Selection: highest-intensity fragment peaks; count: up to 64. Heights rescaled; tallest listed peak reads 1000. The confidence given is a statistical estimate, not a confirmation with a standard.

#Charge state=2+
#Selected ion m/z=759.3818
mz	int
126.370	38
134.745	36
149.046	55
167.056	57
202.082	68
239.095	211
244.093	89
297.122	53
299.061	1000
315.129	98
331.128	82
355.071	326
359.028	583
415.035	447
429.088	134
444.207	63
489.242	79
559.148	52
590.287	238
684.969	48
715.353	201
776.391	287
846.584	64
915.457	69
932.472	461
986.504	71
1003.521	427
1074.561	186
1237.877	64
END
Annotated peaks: 297.122 is internal NEA-H2O, 315.129 is internal NEA, 331.128 is internal SNE, 444.207 is b4, 489.242 is y4, 590.287 is y5, 776.391 is y7, 915.457 is y9-NH3, 932.472 is y9, 986.504 is y10-NH3, 1003.521 is y10, 1074.561 is y11
Possible peptides:
1) LSNEAAGVSVTNNNK | fairly high
Modified residues: none; Formula: C61H104N20O25; Monoisotopic mass: 1516.7481 Da; Explained intensity: 38%; Source protein: RNA helicase (LOC113501367, A0A7E5WDN9); Location: 35-49; Taxon: Trichoplusia ni; Neutral mass: 1516.749 Da; Order not fixed by the main ion series: L1-E4, G7-V8, S9-V10, N12-K15

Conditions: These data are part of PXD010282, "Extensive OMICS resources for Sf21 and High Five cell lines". Species listed for the study: Spodoptera frugiperda and Trichoplusia ni. Sample details: strain: High Five; material: cells; extract: tryptic peptides, high pH reversed-phase prefractionated; method: MaxQuant Andromeda peak list, HCD FTMS. Digested with trypsin. Charge deconvolution was applied to those fragments whose charge was readable.